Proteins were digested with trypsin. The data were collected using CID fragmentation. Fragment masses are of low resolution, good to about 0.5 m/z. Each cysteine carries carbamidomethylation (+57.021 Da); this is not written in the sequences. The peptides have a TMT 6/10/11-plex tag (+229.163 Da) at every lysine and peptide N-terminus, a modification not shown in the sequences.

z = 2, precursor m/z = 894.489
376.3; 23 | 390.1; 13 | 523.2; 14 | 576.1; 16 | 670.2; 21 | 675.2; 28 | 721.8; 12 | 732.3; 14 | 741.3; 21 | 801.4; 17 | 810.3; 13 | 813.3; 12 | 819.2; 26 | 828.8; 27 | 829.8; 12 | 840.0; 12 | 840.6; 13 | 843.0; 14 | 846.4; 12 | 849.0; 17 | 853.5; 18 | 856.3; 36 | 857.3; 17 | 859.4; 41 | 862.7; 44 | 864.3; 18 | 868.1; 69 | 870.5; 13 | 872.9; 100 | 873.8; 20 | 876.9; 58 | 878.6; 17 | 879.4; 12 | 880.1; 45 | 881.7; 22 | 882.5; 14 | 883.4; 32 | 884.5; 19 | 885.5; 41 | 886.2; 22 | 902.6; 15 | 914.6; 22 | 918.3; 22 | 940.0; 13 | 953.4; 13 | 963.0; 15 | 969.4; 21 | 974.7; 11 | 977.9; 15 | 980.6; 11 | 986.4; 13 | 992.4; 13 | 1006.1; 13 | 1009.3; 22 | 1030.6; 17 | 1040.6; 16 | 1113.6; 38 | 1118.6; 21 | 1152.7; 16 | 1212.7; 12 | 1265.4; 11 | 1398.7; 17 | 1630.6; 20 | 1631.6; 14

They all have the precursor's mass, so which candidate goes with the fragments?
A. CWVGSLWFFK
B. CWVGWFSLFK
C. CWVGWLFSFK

Candidate A. Matched b and y ion counts: 15 for A, 13 for B and 12 for C.

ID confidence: firm, 99%
Ion assignments:
m/z 376.3: y1
m/z 390.1: b1
m/z 523.2: y2
m/z 576.1: b2
m/z 670.2: y3
m/z 675.2: b3
m/z 732.3: b4
m/z 801.4: b5-H2O
m/z 819.2: b5
m/z 856.3: y4
m/z 857.3: y4 isotope
m/z 885.5: precursor-H2O++
m/z 969.4: y5
m/z 1113.6: y7
m/z 1118.6: b7
m/z 1212.7: y8
m/z 1265.4: b8
m/z 1398.7: y9